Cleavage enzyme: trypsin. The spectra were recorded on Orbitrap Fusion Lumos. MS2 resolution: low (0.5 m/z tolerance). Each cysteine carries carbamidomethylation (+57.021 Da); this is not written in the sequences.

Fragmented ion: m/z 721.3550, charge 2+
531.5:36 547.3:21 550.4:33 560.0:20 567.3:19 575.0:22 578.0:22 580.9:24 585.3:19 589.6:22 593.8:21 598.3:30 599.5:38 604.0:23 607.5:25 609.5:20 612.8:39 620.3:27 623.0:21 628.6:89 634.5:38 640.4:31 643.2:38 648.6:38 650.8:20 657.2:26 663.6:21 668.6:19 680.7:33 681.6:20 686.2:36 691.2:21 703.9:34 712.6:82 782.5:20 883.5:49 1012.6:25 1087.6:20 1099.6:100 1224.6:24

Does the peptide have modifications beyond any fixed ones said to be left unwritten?
No.

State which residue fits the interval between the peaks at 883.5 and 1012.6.
Peak-to-peak difference 129.1; matches glutamate (E), residue mass 129.0.

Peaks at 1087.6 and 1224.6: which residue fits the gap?
Spacing 137.0 -> histidine (H), residue mass 137.1.

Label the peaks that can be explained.
ion	m/z
y5	640.4
y7	782.5
y8	883.5
y9	1012.6
y10	1099.6
y10 2+	550.4
y12 2+	628.6
y13 2+	686.2
b11	1087.6
b12	1224.6
b12 2+	612.8
prec-H2O 2+	712.6

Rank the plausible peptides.
  ADGVSETAAREHAK - almost certain

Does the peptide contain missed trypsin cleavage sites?
The chain stayed uncut after R10, which makes 1.